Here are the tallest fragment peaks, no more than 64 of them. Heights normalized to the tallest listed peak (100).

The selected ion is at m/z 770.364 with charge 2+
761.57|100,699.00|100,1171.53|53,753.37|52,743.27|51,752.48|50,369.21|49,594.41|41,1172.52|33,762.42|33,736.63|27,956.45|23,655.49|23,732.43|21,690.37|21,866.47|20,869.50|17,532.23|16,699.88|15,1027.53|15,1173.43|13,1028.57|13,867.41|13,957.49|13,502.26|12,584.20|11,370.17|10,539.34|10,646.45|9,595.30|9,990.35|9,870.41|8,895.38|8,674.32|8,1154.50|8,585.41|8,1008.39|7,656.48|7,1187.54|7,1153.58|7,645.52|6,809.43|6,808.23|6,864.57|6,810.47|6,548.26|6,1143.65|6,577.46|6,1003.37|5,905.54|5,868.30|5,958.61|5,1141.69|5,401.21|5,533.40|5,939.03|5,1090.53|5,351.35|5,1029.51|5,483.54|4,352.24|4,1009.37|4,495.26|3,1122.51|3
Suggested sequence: [+27.9949]-DSPANASHSLYPPR
Confidence in the match: 70%
Could also be: DS[+27.9949]PANASHSLYPPR - 10%
Observed mass: 1538.713 Da
Annotation, taking the likeliest candidate: y3 369.21 | y4 532.23 | y6 732.43 | y7 869.50 | y8 956.45 | y9 1027.53 | y10 1141.69 | y12^2 655.49 | y13^2 699.00 | b6 584.20 | b8 808.23 | b9 895.38 | b10 1008.39 | b11 1171.53 | y12-H2O^2 646.45 | b5-H2O 495.26 | b10-H2O 990.35 | b11-H2O 1153.58 | b11-NH3 1154.50 | prec-H2O^2 761.57 | y3+i 370.17 | y4+i 533.40 | y7+i 870.41 | y8+i 957.49 | b10+i 1009.37 | b11+i 1172.52

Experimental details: This one is from Arabidopsis thaliana. Protease for the digest: trypsin. Instrument of acquisition: LTQ Orbitrap Velos. Fragments were measured at unit resolution, so match them within 0.5 m/z.